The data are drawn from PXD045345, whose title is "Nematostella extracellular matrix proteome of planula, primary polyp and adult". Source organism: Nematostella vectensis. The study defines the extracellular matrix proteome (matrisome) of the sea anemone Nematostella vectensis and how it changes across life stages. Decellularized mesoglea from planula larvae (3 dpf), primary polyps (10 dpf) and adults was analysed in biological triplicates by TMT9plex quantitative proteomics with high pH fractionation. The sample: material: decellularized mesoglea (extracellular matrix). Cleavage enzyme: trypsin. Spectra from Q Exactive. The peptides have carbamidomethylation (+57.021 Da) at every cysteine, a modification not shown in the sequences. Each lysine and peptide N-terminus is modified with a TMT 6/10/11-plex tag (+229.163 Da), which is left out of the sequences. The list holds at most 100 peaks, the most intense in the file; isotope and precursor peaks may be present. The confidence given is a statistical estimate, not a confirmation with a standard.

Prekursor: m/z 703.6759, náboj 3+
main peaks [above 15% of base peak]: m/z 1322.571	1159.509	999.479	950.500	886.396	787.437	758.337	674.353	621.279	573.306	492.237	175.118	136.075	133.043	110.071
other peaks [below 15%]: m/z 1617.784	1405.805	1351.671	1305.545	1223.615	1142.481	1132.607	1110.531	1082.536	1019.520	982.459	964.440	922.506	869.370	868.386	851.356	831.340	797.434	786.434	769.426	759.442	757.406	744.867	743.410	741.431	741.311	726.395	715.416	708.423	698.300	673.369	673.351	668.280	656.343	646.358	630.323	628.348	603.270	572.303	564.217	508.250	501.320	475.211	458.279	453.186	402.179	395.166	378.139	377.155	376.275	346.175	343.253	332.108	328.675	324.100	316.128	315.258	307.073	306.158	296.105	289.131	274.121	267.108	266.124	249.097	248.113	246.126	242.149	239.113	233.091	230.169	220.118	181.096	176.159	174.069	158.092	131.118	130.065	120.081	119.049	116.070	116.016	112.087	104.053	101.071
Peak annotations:
175.118 → y1
306.158 → y2
492.237 → y3
621.279 → y4
758.337 → y5
886.396 → y6
999.479 → y7
1159.509 → y8
1322.571 → y9
343.253 → b1
458.279 → b2
573.306 → b3
674.353 → b4
787.437 → b5
950.500 → b6
1110.531 → b7
1223.615 → b8
1351.671 → b9
744.867 → b10^2
1617.784 → b11
158.092 → y1-NH3
289.131 → y2-NH3
475.211 → y3-NH3
603.270 → y4-H2O
741.311 → y5-NH3
868.386 → y6-H2O
869.370 → y6-NH3
982.459 → y7-NH3
1142.481 → y8-NH3
1305.545 → y9-NH3
656.343 → b4-H2O
769.426 → b5-H2O
315.258 → a1
646.358 → a4
759.442 → a5
922.506 → a6
1082.536 → a7
239.113 → internal HE-CO
242.149 → internal IQ
246.126 → internal CI-CO
249.097 → internal HE-H2O
266.124 → internal QH
267.108 → internal HE
274.121 → internal CI
296.105 → internal YC-CO
316.128 → internal EW
324.100 → internal YC
332.108 → internal DDT
377.155 → internal QHE-H2O
395.166 → internal QHE
402.179 → internal CIQ
453.186 → internal HEW
508.250 → internal IQHE
101.071 → imm Q
104.053 → imm M
110.071 → imm H
112.087 → imm R-NH3
133.043 → imm C(cam)
136.075 → imm Y
230.169 → intact tag
Putative peptide: IDDTIYCIQHEWMR
Reliability: very high
PTMs: only the fixed ones | Calculated mass: 2108.0022 Da | Precursor error: +1.7 ppm | Explained intensity: 87% | Bonds covered: 13 of 13 | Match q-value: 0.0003 | Protein: Mitochondrial-processing peptidase subunit beta (NEMVEDRAFT_v1g168160, A7S9Y6) | Precursor neutral mass: 2108.006 Da